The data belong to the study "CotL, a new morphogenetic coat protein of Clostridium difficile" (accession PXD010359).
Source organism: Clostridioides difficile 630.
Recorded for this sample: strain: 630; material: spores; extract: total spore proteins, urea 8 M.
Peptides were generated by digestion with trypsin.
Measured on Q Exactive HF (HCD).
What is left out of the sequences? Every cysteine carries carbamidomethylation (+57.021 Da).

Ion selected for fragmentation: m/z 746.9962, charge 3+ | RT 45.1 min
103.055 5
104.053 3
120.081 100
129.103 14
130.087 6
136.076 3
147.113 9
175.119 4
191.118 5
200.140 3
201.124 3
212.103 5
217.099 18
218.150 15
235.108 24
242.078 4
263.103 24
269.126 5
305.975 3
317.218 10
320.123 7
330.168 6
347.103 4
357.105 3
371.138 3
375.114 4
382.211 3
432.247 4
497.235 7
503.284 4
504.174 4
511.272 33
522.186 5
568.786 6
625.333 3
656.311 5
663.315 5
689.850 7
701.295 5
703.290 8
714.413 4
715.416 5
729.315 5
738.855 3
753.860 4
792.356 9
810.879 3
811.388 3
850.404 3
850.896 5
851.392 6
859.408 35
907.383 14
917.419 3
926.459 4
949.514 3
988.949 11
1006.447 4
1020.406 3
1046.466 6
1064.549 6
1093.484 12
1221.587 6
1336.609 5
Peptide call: FDGSDPNGLDKSVDECADVAK
Conf.: 0.99
Mods: only the fixed ones | Monoisotopic mass: 2237.9747 Da | Intensity explained: 71% | Cleavages seen: 18 of 20 | From protein: Bifunctional carbon monoxide dehydrogenase/acetyl-CoA synthase, subunit delta (CD630_07250, Q189S1) | Residues: 96-116 | Species: Clostridioides difficile | Observed mass: 2237.967 Da | Residues the ladder does not order: S4-D5, G8-L9
Peaks accounted for:
| m/z | ion |
|---|---|
| 120.08 | immonium F |
| 859.41 | y(16)²⁺ |
| 235.11 | a(2) |
| 263.10 | b(2) |
| 218.15 | y(2) |
| 129.10 | y(1)-H2O |
| 907.38 | y(8) |
| 1093.48 | y(10) |
| 988.95 | y(19)²⁺ |
| 317.22 | y(3) |
| 792.36 | y(7) |
| 147.11 | y(1) |
| 320.12 | b(3) |
| 497.24 | int PNGLD |
| 1046.47 | y(20)²⁺ |
| 851.39 | y(16)-NH3²⁺ M+1 |
| 130.09 | y(1)-NH3 |
| 1221.59 | y(11) |
| 212.10 | int PN |
| 269.13 | int PNG |
| 522.19 | b(5) |
| 850.90 | y(16)-NH3²⁺ |
| 663.32 | y(6) |
| 1336.61 | y(12) |
| 503.28 | y(5) |
| 347.10 | int CAD |
| 504.17 | b(5)-H2O |
| 753.86 | y(14)²⁺ |
| 375.11 | int DGSD |
| 1006.45 | y(9) |
| 432.25 | y(4) |
| 201.12 | y(2)-NH3 |
| 811.39 | y(15)²⁺ M+1 |
| 382.21 | int PNGL |
| 200.14 | y(2)-H2O |
| 810.88 | y(15)²⁺ |
| 625.33 | int PNGLDK |
| 850.40 | y(16)-H2O²⁺ |